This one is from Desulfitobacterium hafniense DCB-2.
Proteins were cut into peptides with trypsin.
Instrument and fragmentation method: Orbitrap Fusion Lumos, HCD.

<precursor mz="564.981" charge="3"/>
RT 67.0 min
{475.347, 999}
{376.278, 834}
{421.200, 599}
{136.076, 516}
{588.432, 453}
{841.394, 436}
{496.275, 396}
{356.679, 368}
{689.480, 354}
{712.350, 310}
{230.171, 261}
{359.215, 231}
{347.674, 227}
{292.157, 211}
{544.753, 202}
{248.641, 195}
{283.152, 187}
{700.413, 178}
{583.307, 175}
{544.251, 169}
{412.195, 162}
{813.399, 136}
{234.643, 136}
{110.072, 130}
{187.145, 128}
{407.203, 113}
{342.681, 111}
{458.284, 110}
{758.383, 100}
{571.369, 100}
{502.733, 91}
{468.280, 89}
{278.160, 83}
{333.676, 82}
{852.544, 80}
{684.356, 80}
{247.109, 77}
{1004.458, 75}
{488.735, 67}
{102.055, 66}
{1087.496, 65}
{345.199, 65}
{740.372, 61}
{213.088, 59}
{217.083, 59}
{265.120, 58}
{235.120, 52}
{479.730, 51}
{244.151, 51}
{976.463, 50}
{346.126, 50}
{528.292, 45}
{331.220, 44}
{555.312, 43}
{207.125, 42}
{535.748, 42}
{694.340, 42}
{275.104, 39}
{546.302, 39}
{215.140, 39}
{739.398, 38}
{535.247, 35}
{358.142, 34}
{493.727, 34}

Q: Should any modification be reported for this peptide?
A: Yes. Mods: a TMT 6/10/11-plex tag on the N-terminus and a TMT 6/10/11-plex tag on K10.

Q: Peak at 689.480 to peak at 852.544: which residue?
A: Subtraction gives 163.064, which matches the residue mass of tyrosine (Y) (163.063).

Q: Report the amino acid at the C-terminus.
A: Lysine (K).

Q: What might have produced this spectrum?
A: {"(tmt)-EHSEEYTLVK(tmt)": "firm, 99%"}

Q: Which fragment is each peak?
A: [(475.35, "y(2)"), (376.28, "y(1)"), (421.20, "b(5) 2+"), (136.08, "imm(Y)"), (588.43, "y(3)"), (841.39, "b(5)"), (496.28, "b(2)"), (356.68, "b(4) 2+"), (689.48, "y(4)"), (712.35, "b(4)"), (230.17, "whole tag"), (359.22, "b(1)"), (347.67, "b(4)-H2O 2+"), (292.16, "b(3) 2+"), (544.75, "b(7)-H2O 2+ M+1"), (248.64, "b(2) 2+"), (283.15, "b(3)-H2O 2+"), (583.31, "b(3)"), (544.25, "b(7)-H2O 2+"), (412.20, "b(5)-H2O 2+"), (813.40, "a(5)"), (110.07, "imm(H)"), (187.15, "int(TL-CO)"), (502.73, "b(6) 2+"), (468.28, "a(2)"), (852.54, "y(5)"), (684.36, "a(4)"), (247.11, "int(YT-H2O)"), (1004.46, "b(6)"), (102.06, "imm(E)"), (1087.50, "b(7)-H2O"), (217.08, "int(SE)"), (265.12, "int(YT)"), (976.46, "a(6)"), (346.13, "int(SEE)"), (331.22, "a(1)"), (555.31, "a(3)"), (694.34, "b(4)-H2O"), (215.14, "int(TL)"), (493.73, "b(6)-H2O 2+")]

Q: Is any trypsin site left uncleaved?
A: No missed cleavages.